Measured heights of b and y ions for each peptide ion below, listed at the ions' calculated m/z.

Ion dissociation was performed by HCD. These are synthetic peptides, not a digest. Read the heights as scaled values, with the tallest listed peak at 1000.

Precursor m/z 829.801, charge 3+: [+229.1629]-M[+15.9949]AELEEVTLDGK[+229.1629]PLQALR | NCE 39
175.119(220) (y_1+)
288.203(20) (y_2+)
359.240(40) (y_3+)
377.206(50) (b_1+)
448.243(10) (b_2+)
487.299(30) (y_4+)
527.850(30) (y_7++)
556.361(1000) (y_8++)
577.285(60) (b_3+)
613.875(50) (y_9++)
670.417(40) (y_10++)
690.369(40) (b_4+)
697.436(250) (y_6+)
720.940(60) (y_11++)
770.475(70) (y_12++)
819.412(50) (b_5+)
834.996(40) (y_13++)
895.984(20) (b_12++)
899.517(30) (y_14++)
948.455(60) (b_6+)
956.059(50) (y_15++)
1020.581(20) (y_16++)
1056.099(60) (y_17++)
1111.715(130) (y_8+)
1226.742(70) (y_9+)
1339.826(40) (y_10+)
1376.682(10) (b_10+)
1440.874(40) (y_11+)
1539.942(10) (y_12+)
1668.985(10) (y_13+)

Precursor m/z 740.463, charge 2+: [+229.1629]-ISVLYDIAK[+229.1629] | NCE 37
343.254(810) (b_1+)
376.276(680) (y_1+)
430.286(830) (b_2+)
447.313(650) (y_2+)
529.355(770) (b_3+)
560.397(950) (y_3+)
642.439(710) (b_4+)
675.424(440) (y_4+)
805.502(220) (b_5+)
838.487(560) (y_5+)
920.529(1000) (b_6+)
951.571(450) (y_6+)
1033.613(230) (b_7+)
1050.640(140) (y_7+)
1104.650(160) (b_8+)
1137.672(510) (y_8+)

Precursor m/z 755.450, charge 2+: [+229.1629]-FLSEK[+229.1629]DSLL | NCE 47
377.239(1000) (b_1+)
490.323(380) (b_2+)
532.331(50) (b_5++)
577.355(280) (b_3+)
589.845(280) (b_6++)
633.361(30) (b_7++)
706.397(200) (b_4+)
804.503(60) (y_5+)
933.545(40) (y_6+)
1020.577(140) (y_7+)
1133.661(30) (y_8+)

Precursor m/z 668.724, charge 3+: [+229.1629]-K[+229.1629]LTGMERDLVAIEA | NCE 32
219.098(141) (y_2+)
294.218(141) (b_1++)
332.182(62) (y_3+)
350.760(94) (b_2++)
401.284(109) (b_3++)
429.794(31) (b_4++)
495.315(31) (b_5++)
559.836(62) (b_6++)
637.886(31) (b_7++)
695.400(172) (b_8++)
751.942(125) (b_9++)
801.476(359) (b_10++)
836.995(1000) (b_11++)
886.499(16) (y_8+)
893.537(328) (b_12++)
958.058(47) (b_13++)
1203.604(31) (y_11+)
1304.651(16) (y_12+)
1417.736(16) (y_13+)

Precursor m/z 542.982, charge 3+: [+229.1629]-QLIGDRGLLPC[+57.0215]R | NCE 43
175.119(1000) (y_1+)
216.605(100) (y_3++)
273.147(20) (y_4++)
335.150(110) (y_2+)
358.229(1000) (b_1+)
432.202(980) (y_3+)
436.250(700) (y_7++)
456.777(170) (b_6++)
471.313(900) (b_2+)
485.288(200) (b_7++)
493.764(20) (y_8++)
522.274(60) (y_9++)
541.830(620) (b_8++)
545.286(350) (y_4+)
578.816(100) (y_10++)
598.372(490) (b_9++)
635.358(160) (y_11++)
641.418(100) (b_4+)
646.898(20) (b_10++)
658.370(120) (y_5+)
715.392(460) (y_6+)
726.913(80) (b_11++)
756.445(270) (b_5+)
871.493(20) (y_7+)
1082.652(20) (b_8+)

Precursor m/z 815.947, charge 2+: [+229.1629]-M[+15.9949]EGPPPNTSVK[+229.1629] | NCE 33
376.276(1000) (y_1+)
377.206(350) (b_1+)
437.763(50) (y_6++)
475.344(260) (y_2+)
486.290(200) (y_7++)
506.248(470) (b_2+)
534.816(420) (y_8++)
562.376(350) (y_3+)
563.270(440) (b_3+)
660.322(150) (b_4+)
663.424(240) (y_4+)
757.375(30) (b_5+)
777.467(80) (y_5+)
874.520(370) (y_6+)
971.572(570) (y_7+)
1068.625(520) (y_8+)
1125.646(480) (y_9+)
1156.551(30) (b_9+)
1254.689(150) (y_10+)

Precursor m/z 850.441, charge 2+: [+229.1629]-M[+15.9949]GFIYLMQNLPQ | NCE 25
147.076(60) (y_1+)
244.129(1000) (y_2+)
357.213(50) (y_3+)
581.295(10) (b_3+)
694.380(60) (b_4+)
857.443(90) (b_5+)
970.527(140) (b_6+)
1101.567(80) (b_7+)
1229.626(40) (b_8+)
1343.669(70) (b_9+)
1456.753(200) (b_10+)

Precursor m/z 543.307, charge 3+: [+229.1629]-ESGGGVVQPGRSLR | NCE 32
175.119(510) (y_1+)
343.209(230) (y_6++)
359.213(110) (b_1+)
407.238(100) (y_7++)
456.772(120) (y_8++)
591.839(180) (y_12++)
617.309(530) (b_5+)
627.344(190) (b_11++)
635.355(460) (y_13++)
670.860(150) (b_12++)
685.410(280) (y_6+)
716.378(1000) (b_6+)
727.402(520) (b_13++)
815.446(410) (b_7+)

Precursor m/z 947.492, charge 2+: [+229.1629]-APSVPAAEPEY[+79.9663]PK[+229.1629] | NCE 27
301.207(920) (b_1+)
376.276(70) (y_1+)
398.260(30) (b_2+)
473.328(540) (y_2+)
485.292(130) (b_3+)
584.361(1000) (b_4+)
655.815(70) (y_9++)
716.358(110) (y_3+)
752.450(70) (b_6+)
797.392(70) (y_12++)
823.488(120) (b_7+)
942.453(570) (y_5+)
952.530(360) (b_8+)
1071.496(30) (y_6+)
1142.533(30) (y_7+)
1178.625(20) (b_10+)
1310.623(220) (y_9+)
1421.655(30) (b_11+)
1593.776(30) (y_12+)

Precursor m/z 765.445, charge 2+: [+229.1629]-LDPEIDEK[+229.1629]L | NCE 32
343.254(140) (b_1+)
458.281(1000) (b_2+)
489.360(80) (y_2+)
618.402(190) (y_3+)
684.377(50) (b_4+)
699.898(110) (b_8++)
733.429(90) (y_4+)
797.461(30) (b_5+)
846.513(50) (y_5+)
912.488(140) (b_6+)
975.556(10) (y_6+)
1041.530(40) (b_7+)
1072.609(550) (y_7+)
1187.636(100) (y_8+)